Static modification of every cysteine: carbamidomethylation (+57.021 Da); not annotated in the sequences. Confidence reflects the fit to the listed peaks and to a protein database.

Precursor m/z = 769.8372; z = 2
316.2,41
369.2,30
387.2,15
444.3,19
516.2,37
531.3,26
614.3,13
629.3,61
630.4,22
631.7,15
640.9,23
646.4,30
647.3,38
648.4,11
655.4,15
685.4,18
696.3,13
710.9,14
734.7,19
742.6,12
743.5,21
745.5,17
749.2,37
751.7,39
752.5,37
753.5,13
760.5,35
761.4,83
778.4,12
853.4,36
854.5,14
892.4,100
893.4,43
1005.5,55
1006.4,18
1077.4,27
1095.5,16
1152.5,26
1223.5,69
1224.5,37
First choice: EEQFLMDDSKPAE - 0.99
Modifications: none; Error: -0.5 ppm; Backbone bonds with an ion: 9 of 12; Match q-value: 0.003; Specificity: one end was not made by the enzyme
Fragment annotation: y3 316.2, b3-H2O 369.2, b3 387.2, y4 444.3, b4-H2O 516.2, y5 531.3, b5-H2O 629.3, y11²⁺ 640.9, y6 646.4, b5 647.3, b5 M+1 648.4, b12²⁺ or y12-H2O²⁺ 696.3, parent-H2O²⁺ 760.5, y7 761.4, b6 778.4, y8 892.4, y9 1005.5, y9 M+1 1006.4, b9-H2O 1077.4, b9 1095.5, y10 1152.5, b10 1223.5, b10 M+1 1224.5

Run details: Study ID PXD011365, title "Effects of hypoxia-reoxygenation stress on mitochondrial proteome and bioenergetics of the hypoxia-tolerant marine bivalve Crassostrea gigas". The sample under study is from Magallana gigas. Sample details: material: gill mitochondria; extract: phosphoprotein-enriched mitochondrial proteins. Peptides were produced with trypsin as the protease. Fragmentation: CID. Fragment tolerance: 0.5 m/z.